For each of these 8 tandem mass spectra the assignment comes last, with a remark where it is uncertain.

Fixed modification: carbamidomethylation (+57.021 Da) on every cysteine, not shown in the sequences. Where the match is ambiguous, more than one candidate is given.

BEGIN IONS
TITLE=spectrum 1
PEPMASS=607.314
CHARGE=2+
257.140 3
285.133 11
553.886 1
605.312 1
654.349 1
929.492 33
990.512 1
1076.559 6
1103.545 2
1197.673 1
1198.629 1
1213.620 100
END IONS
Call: HFPNIDK[+86.0368]EK [0.35]; or HFPNIDKEK[+86.0368] [0.05]
Assignments, assuming the first:
| m/z | ion |
|---|---|
| 257.140 | a2 |
| 285.133 | b2 |
| 605.312 | y4 |
| 654.349 | internal PNIDK[+86.0368] |
| 929.492 | y7 |
| 1076.559 | y8 |
| 1213.620 | prec |

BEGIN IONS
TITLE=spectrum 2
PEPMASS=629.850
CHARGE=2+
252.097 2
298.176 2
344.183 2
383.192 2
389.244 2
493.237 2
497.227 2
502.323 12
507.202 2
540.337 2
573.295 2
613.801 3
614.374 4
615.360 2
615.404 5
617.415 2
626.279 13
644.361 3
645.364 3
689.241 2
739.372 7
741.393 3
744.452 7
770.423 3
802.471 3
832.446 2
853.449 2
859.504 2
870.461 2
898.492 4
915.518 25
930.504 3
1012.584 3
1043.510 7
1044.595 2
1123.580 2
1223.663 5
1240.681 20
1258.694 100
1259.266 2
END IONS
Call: EK[+86.0368]GNEILELK [0.90]
Assignments:
| m/z | ion |
|---|---|
| 344.183 | b2 |
| 383.192 | b3-18 |
| 389.244 | y3 |
| 502.323 | y4 |
| 615.404 | y5 |
| 626.279 | b5-18 |
| 739.372 | b6-18 |
| 744.452 | y6 |
| 870.461 | b7 |
| 898.492 | y8-17 |
| 915.518 | y8 |
| 1258.694 | prec |

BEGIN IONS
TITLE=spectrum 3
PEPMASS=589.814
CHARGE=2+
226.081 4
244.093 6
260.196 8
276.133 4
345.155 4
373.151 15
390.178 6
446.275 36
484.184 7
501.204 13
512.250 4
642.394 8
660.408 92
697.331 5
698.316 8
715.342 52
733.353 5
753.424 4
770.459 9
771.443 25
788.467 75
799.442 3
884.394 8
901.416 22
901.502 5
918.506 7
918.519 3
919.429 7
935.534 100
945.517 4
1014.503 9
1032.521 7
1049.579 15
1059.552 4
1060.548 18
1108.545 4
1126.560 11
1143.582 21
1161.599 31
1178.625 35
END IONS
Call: ENFQK[+86.0368]WLK [0.90]
Assignments:
| m/z | ion |
|---|---|
| 226.081 | b2-18 |
| 244.093 | b2 |
| 260.196 | y2 |
| 276.133 | internal FQ |
| 373.151 | b3-18 |
| 390.178 | internal NFQ |
| 446.275 | y3 |
| 501.204 | b4-18 |
| 642.394 | y4-18 |
| 660.408 | y4 |
| 715.342 | b5-18 |
| 733.353 | b5 |
| 771.443 | y5-17 |
| 788.467 | y5 |
| 901.416 | b6-18 |
| 918.506 | y6-17 |
| 919.429 | b6 |
| 935.534 | y6 |
| 1014.503 | b7-18 |
| 1032.521 | b7 |
| 1049.579 | y7 |
| 1178.625 | prec |

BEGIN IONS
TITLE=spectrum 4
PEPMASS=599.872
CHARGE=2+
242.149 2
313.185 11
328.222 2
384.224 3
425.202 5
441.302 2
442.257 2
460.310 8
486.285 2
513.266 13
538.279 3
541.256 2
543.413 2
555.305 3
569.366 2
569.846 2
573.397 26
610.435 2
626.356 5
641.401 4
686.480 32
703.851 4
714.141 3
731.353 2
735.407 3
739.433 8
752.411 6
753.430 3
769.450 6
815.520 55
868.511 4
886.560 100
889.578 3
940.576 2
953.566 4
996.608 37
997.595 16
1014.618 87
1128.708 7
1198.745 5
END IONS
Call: AIQAELLK[+86.0368]VK [0.85]
Assignments:
| m/z | ion |
|---|---|
| 242.149 | internal IQ |
| 313.185 | b3 |
| 328.222 | internal LK[+86.0368] |
| 384.224 | b4 |
| 460.310 | y3 |
| 513.266 | b5 |
| 573.397 | y4 |
| 626.356 | b6 |
| 686.480 | y5 |
| 739.433 | b7 |
| 815.520 | y6 |
| 886.560 | y7 |
| 953.566 | b8 |
| 996.608 | y8-18 |
| 997.595 | y8-17 |
| 1014.618 | y8 |
| 1198.745 | prec |

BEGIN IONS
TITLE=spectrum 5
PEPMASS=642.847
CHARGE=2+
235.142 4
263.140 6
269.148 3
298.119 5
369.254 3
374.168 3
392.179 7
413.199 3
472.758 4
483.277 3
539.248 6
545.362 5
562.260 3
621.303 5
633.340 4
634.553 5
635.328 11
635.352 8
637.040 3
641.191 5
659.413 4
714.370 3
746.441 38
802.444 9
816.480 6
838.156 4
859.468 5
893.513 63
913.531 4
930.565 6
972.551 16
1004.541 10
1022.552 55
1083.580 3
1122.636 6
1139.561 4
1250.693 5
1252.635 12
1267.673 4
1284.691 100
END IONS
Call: YVEFSNK[+86.0368]IAK [0.80]; or YVEFSNKIAK[+86.0368] [0.10]
Assignments, assuming the first:
| m/z | ion |
|---|---|
| 235.142 | a2 |
| 263.140 | b2 |
| 374.168 | b3-18 |
| 392.179 | b3 |
| 539.248 | b4 |
| 545.362 | y4 |
| 659.413 | y5 |
| 746.441 | y6 |
| 893.513 | y7 |
| 1004.541 | y8-18 |
| 1022.552 | y8 |
| 1284.691 | prec |

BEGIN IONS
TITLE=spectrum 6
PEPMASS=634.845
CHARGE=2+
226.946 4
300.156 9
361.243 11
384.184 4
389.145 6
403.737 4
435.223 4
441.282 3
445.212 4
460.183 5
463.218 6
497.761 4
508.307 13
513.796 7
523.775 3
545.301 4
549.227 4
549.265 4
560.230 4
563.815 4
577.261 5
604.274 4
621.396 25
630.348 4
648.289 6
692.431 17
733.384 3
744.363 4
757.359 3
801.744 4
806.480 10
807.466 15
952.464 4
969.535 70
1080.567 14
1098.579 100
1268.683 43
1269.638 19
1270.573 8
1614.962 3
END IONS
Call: AVEYNALFK[+86.0368]K [0.85]; or AVEYNALFKK[+86.0368] [0.05]
Assignments, assuming the first:
| m/z | ion |
|---|---|
| 300.156 | b3 |
| 361.243 | y2 |
| 403.737 | y6^2 |
| 435.223 | a4 |
| 445.212 | b4-18 |
| 463.218 | b4 |
| 508.307 | y3 |
| 549.265 | a5 |
| 560.230 | b5-17 |
| 577.261 | b5 |
| 621.396 | y4 |
| 648.289 | b6 |
| 692.431 | y5 |
| 744.363 | b7-17 |
| 806.480 | y6 |
| 969.535 | y7 |
| 1080.567 | y8-18 |
| 1098.579 | y8 |
| 1268.683 | prec |

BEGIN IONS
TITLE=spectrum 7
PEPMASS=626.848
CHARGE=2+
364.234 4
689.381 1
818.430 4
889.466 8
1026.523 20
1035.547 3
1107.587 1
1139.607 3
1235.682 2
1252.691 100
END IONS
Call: ILHAEQEK[+86.0368]AK [0.85]
Assignments:
| m/z | ion |
|---|---|
| 364.234 | b3 |
| 689.381 | y5 |
| 818.430 | y6 |
| 889.466 | y7 |
| 1026.523 | y8 |
| 1035.547 | b8 |
| 1139.607 | y9 |
| 1252.691 | prec |

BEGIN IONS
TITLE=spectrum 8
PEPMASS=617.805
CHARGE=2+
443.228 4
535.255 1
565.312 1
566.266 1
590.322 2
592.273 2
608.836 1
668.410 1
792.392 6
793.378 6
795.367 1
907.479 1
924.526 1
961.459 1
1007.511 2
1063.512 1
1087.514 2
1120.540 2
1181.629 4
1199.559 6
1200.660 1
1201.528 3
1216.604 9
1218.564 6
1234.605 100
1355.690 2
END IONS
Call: NNK[+86.0368]DSNSLTR [0.40]
Assignments:
| m/z | ion |
|---|---|
| 443.228 | b3 |
| 590.322 | y5 |
| 792.392 | y7 |
| 1120.540 | y9 |
| 1234.605 | prec |

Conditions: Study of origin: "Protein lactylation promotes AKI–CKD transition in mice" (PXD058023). The sample originates from Mus musculus. For digestion, trypsin was used. Spectrometer: timsTOF Pro. Where isotope peaks gave a fragment's charge, it was converted to its singly charged m/z.